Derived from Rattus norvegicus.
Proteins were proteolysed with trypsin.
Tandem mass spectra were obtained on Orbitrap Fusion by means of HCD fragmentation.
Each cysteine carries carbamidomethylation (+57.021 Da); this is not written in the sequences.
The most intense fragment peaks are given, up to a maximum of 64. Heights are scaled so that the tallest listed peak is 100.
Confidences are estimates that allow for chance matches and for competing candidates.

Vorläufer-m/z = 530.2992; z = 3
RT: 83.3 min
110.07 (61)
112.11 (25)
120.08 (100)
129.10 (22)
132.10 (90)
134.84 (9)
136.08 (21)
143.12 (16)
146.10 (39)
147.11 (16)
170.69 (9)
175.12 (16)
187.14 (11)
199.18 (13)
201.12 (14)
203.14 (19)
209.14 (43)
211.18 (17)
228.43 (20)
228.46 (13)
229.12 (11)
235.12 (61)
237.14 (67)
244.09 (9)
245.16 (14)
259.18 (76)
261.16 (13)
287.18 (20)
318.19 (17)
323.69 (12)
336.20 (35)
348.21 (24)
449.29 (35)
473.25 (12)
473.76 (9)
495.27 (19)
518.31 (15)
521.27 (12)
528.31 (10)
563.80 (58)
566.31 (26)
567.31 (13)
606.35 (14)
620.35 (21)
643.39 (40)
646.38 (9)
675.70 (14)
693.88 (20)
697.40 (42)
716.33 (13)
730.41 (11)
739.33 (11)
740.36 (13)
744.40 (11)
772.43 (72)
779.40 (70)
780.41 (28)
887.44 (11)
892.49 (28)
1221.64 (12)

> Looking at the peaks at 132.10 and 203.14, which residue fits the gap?
Measured gap 71.04 versus residue mass 71.04: a match to alanine (A).

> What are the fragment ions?
132.10 y1, 203.14 y2, 697.40 y6, 237.14 b2, 336.20 b3, 449.29 b4, 779.40 b7, 892.49 b8, 495.27 b9++, 563.80 b10++, 620.35 b11++, 693.88 b12++, 318.19 b3-H2O, 518.31 b5-H2O, 323.69 b6-H2O++, 209.14 a2, 201.12 int(LS), 229.12 int(DI), 235.12 int(PH), 244.09 int(QD), 261.16 int(IF), 348.21 int(IPH), 566.31 int(PHIFA), 110.07 imm(H), 120.08 imm(F)

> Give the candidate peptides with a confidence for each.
{"HVVLSQDIPHIFAL": "secure"}